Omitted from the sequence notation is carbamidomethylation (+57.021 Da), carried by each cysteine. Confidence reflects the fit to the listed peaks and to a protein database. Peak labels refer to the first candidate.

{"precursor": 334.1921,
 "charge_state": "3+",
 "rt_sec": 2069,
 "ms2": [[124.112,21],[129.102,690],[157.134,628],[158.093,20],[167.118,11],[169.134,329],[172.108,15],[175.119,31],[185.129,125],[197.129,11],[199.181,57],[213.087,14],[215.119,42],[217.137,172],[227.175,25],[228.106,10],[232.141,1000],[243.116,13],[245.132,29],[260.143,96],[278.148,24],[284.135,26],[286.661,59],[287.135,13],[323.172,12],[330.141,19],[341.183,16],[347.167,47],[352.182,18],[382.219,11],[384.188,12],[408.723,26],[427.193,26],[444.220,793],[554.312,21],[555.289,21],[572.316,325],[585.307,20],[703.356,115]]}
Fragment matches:
  157.134 a2
  158.093 y1-17
  167.118 b2-18
  175.119 y1
  185.129 b2
  199.181 LL-28 internal
  213.087 PD internal
  217.137 LM-28 internal
  227.175 LL internal
  232.141 y2
  245.132 LM internal
  260.143 MK internal
  278.148 y5-17^2+
  286.661 y5^2+
  330.141 y3-17
  341.183 KPD internal
  347.167 y3
  352.182 y6^2+
  408.723 y7^2+
  427.193 y4-17
  444.220 y4
  555.289 y5-17
  572.316 y5
  703.356 y6
What it could be:
1. ALLMKPDGR: 0.99
Modifications: none
Calculated mass: 999.5535 Da
Intensity explained: 75%
Source protein: Cytochrome P450 4V2 (CYP4V2, Q6ZWL3)
Position in protein: 63-71
Precursor neutral mass: 999.554 Da
Order taken from the database: A1-L2

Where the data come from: The sample was sourced from Homo sapiens. The experiment used HCD for fragmentation.